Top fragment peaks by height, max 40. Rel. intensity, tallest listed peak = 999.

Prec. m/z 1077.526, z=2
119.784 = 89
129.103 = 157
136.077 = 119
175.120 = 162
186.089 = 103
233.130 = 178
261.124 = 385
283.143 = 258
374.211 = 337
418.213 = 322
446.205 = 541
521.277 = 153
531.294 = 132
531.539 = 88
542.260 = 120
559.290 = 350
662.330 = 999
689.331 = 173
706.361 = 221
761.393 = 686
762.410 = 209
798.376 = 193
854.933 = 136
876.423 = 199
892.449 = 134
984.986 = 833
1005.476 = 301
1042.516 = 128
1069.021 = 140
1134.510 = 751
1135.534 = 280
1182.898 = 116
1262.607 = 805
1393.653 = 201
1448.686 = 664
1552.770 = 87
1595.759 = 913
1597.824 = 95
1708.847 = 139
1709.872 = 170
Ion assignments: 175.120 (y1), 662.330 (y6), 761.393 (y7), 876.423 (y8), 1005.476 (y9), 1134.510 (y10), 1262.607 (y11), 1448.686 (y12), 1595.759 (y13), 798.376 (y13++), 1708.847 (y14), 854.933 (y14++), 984.986 (y16++), 186.089 (b2), 283.143 (b3), 446.205 (b4), 559.290 (b5), 706.361 (b6), 892.449 (b7), 1393.653 (b11), 542.260 (b5-NH3), 689.331 (b6-NH3), 418.213 (a4), 531.294 (a5), 1069.021 (precursor-NH3++), 233.130 (internal PY-CO), 261.124 (internal PY), 374.211 (internal PYI), 521.277 (internal PYIF), 136.077 (Y immonium)
Top hit: ANPYIFWKEEDVPGGFER, probability 99%
PTMs: none | Elemental formula: C101H140N24O29 | Monoisotopic mass: 2153.0218 Da | Share of listed intensity explained: 88% | Precursor neutral mass: 2153.037 Da

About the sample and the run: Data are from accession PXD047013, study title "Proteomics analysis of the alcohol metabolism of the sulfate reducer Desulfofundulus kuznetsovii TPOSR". The biological source of the sample is Desulfofundulus sp. TPOSR. The sample: strain: TPOSR (DSM 110707); genome: GCF_011393055.1; material: cells; treatment: lactate (20 mM) as electron donor; time: mid-exponential phase. Digested with trypsin. Note that the data were acquired on Orbitrap Exploris 480 with HCD fragmentation.